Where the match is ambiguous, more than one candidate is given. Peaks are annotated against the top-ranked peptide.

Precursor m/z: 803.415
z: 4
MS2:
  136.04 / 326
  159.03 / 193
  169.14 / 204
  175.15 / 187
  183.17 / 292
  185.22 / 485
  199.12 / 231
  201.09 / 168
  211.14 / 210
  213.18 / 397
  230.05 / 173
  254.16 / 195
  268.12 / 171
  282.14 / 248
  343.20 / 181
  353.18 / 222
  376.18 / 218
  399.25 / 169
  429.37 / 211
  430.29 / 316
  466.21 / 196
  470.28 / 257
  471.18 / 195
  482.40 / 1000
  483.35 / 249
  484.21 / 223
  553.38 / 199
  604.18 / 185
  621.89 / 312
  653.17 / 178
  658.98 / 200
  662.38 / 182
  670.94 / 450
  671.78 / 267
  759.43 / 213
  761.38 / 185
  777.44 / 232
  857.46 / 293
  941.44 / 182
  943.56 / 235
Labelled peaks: none made
Suggested sequence: none found

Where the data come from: The sample was taken from Mus musculus. Which instrument? Orbitrap Fusion Lumos. Expect fragment mass errors of up to 0.5 m/z.